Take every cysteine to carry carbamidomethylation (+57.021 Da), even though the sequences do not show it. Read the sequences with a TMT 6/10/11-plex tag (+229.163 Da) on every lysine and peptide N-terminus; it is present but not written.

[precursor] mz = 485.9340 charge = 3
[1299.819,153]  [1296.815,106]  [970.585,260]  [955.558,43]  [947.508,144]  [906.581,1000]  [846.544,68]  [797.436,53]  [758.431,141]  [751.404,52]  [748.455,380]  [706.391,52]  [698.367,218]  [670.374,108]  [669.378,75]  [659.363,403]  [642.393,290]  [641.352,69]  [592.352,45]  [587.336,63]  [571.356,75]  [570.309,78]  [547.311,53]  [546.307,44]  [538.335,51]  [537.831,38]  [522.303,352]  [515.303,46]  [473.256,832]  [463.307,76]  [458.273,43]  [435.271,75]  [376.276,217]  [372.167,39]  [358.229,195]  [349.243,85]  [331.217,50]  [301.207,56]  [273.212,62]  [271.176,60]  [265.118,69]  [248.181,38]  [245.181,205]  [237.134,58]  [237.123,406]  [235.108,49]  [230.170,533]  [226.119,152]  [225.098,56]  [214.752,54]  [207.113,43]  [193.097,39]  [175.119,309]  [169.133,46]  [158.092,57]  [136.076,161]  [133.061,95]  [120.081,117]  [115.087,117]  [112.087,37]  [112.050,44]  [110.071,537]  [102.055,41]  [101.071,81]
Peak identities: 175.12 -> y(1) +R, 435.27 -> y(3) +FI, 522.30 -> y(4) +S, 659.36 -> y(5) +H, 758.43 -> y(6) +V, 358.23 -> b(1) +Q, 473.26 -> b(2) +D, 570.31 -> b(3) +P, 698.37 -> b(4) +Q, 797.44 -> b(5) +V, 158.09 -> y(1)-NH3, 271.18 -> y(2)-NH3, 670.37 -> a(4), 372.17 -> int HSF, 101.07 -> immonium Q, 110.07 -> immonium H, 112.09 -> immonium R-NH3, 120.08 -> immonium F, 230.17 -> cleaved tag
Interpretation: QDPQVHSFIR
Reliability: confident
Mods: only the fixed ones; Formula: C62[13C]4H103N18[15N]O18; Monoisotopic mass: 1454.7833 Da; Mass error: -2.1 ppm; Matched intensity: 44%; Bond coverage: 8 of 9; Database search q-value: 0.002; Source protein: Inactive rhomboid protein 1 (RHBDF1, Q96CC6); Location: 481-490; Taxon: Homo sapiens; Order taken from the database: F8-I9

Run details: Sampled organism(s): Homo sapiens. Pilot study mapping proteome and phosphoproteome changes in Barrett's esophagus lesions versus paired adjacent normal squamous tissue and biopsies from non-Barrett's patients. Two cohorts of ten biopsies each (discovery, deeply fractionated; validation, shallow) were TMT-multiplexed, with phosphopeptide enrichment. Sample details: material: esophageal biopsy; multiplexed: Barrett's esophagus, paired adjacent normal and non-Barrett's control biopsies. Cleaved with trypsin. Instrument used: Q Exactive HF-X. The peak lists were processed by MaxQuant, which moves fragments of known charge to their 1+ m/z.